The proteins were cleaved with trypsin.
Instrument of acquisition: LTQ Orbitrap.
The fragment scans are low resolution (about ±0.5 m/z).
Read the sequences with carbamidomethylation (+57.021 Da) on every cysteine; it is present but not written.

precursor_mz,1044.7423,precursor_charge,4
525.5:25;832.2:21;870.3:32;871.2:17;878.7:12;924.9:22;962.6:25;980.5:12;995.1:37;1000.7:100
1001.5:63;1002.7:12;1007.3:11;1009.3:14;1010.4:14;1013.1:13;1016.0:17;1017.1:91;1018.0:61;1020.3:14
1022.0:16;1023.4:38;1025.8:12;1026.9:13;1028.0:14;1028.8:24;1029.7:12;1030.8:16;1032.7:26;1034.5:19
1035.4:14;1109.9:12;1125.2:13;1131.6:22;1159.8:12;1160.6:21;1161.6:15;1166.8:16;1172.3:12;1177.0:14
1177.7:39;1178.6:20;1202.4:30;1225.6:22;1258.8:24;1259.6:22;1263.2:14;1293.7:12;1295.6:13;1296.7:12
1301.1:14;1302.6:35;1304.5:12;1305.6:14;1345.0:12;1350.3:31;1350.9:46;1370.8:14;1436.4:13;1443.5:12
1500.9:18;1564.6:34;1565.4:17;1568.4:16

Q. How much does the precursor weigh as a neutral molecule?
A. 4174.940 Da, from (m/z − 1.00728) × 4.

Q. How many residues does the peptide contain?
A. Residue count: 35.

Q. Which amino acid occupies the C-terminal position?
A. Arginine (R).

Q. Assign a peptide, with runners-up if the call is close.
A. KFDLGQDVIDFTGHSLALYRTDDYLDQPCCETINR
Confidence in the match: 99%

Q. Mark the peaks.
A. 870.3 is b23^3, 1000.7 is b26^3, 1016.0 is y25^3, 1109.9 is y17^2, 1125.2 is y28^3, 1131.6 is b10, 1166.8 is y18^2, 1177.7 is y9, 1178.6 is y9 M+1, 1202.4 is y19^2, 1258.8 is y20^2, 1301.1 is y33^3, 1302.6 is y21^2, 1304.5 is b23^2, 1350.3 is y34^3, 1370.8 is y22^2, 1564.6 is b27^2

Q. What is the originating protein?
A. Rab GDP dissociation inhibitor beta (Gdi2, Q61598), residues 174 to 208.

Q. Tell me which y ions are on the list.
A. y9, y17, y18, y19, y20, y21, y22, y25, y28, y33 and y34.